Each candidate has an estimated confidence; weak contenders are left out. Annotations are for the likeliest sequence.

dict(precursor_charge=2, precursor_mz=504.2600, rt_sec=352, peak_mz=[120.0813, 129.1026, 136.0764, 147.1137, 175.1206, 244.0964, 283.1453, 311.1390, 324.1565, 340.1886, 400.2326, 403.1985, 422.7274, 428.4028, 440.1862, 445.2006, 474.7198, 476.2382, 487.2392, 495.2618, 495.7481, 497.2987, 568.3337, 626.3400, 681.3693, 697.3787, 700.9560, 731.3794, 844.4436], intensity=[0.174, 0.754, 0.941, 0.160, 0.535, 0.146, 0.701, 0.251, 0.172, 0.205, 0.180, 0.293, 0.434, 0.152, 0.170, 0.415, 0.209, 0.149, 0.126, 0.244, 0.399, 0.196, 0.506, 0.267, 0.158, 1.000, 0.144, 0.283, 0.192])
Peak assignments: 175.1206 -> y1; 497.2987 -> y4; 568.3337 -> y5; 697.3787 -> y6; 844.4436 -> y7; 422.7274 -> y7 2+; 311.1390 -> b2; 440.1862 -> b3; 340.1886 -> y6-H2O 2+; 283.1453 -> a2; 495.2618 -> precursor-H2O 2+; 495.7481 -> precursor-NH3 2+; 120.0813 -> Imm-F; 136.0764 -> Imm-Y
Sequence: YFEAKGHR, probability 0.99
Modifications: none | Error: +6.9 ppm | Matched intensity: 62% | Bonds covered: 5 of 7 | Protein match: Alanine--tRNA ligase (alaS, A0A8S0WYL7) | Precursor neutral mass: 1006.505 Da

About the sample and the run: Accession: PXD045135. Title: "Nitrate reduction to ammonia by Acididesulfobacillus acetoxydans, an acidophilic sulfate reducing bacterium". The sample was taken from Acididesulfobacillus acetoxydans. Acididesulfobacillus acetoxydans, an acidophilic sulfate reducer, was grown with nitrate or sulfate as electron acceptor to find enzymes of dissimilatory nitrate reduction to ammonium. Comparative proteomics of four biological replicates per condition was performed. Sample details: strain: DSM 29876; material: cells; medium: anoxic basal medium with glycerol and yeast extract; time: mid-exponential phase; treatment: sulfate as electron acceptor (20 mM sulfate). Proteins were cut into peptides with trypsin. The peptide ions were fragmented by HCD; the mass spectrometer was Orbitrap Exploris 480.